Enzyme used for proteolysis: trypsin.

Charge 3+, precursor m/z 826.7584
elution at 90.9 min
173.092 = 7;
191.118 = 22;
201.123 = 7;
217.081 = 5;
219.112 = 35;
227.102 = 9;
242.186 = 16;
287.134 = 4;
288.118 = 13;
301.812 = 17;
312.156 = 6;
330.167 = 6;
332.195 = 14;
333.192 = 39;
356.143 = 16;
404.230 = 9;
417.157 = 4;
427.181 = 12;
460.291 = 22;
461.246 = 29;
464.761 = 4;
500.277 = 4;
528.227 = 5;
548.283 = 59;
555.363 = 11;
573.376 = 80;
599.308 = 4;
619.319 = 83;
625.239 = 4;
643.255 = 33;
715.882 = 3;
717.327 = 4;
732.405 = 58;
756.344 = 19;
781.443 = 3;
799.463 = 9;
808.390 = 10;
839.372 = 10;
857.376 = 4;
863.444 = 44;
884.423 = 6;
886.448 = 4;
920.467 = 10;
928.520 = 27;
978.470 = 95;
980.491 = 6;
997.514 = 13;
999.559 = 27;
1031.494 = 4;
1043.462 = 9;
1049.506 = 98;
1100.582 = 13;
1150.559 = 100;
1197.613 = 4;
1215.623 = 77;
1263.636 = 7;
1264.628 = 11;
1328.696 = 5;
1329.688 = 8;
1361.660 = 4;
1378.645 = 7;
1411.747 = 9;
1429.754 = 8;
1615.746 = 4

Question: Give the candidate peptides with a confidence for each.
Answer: FALKIPEEATDLTADMIASGAWK (prob. 99%)

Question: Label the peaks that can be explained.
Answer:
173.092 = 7 int(AT);
191.118 = 22 a2;
201.123 = 7 none;
217.081 = 5 int(TD);
219.112 = 35 b2;
227.102 = 9 int(PE);
242.186 = 16 int(LK);
287.134 = 4 int(ASGA);
288.118 = 13 int(ATD);
301.812 = 17 none;
312.156 = 6 int(TDL-H2O);
330.167 = 6 int(TDL);
332.195 = 14 b3;
333.192 = 39 y2;
356.143 = 16 int(PEE);
404.230 = 9 y3;
417.157 = 4 none;
427.181 = 12 int(PEEA);
460.291 = 22 b4;
461.246 = 29 y4;
464.761 = 4 b8²⁺;
500.277 = 4 b9²⁺;
528.227 = 5 int(PEEAT);
548.283 = 59 y5;
555.363 = 11 b5-H2O;
573.376 = 80 b5;
599.308 = 4 b11-H2O²⁺;
619.319 = 83 y6;
625.239 = 4 none;
643.255 = 33 int(PEEATD);
715.882 = 3 none;
717.327 = 4 none;
732.405 = 58 y7;
756.344 = 19 none;
781.443 = 3 none;
799.463 = 9 b7;
808.390 = 10 none;
839.372 = 10 none;
857.376 = 4 none;
863.444 = 44 y8;
884.423 = 6 none;
886.448 = 4 none;
920.467 = 10 none;
928.520 = 27 b8;
978.470 = 95 y9;
980.491 = 6 none;
997.514 = 13 none;
999.559 = 27 b9;
1031.494 = 4 y10-H2O;
1043.462 = 9 none;
1049.506 = 98 y10;
1100.582 = 13 b10;
1150.559 = 100 y11;
1197.613 = 4 b11-H2O;
1215.623 = 77 b11;
1263.636 = 7 y12;
1264.628 = 11 none;
1328.696 = 5 b12;
1329.688 = 8 none;
1361.660 = 4 none;
1378.645 = 7 y13;
1411.747 = 9 b13-H2O;
1429.754 = 8 b13;
1615.746 = 4 none

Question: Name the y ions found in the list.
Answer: y2, y3, y4, y5, y6, y7, y8, y9, y10, y11, y12 and y13.

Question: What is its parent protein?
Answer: Phenylalanine--tRNA ligase alpha subunit (SMACR_09396, A0A8S8ZH54), residues 187 to 209.

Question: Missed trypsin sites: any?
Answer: 1; cleavage was missed after K4.

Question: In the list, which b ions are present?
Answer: b2, b3, b4, b5, b7, b8, b9, b10, b11, b12 and b13.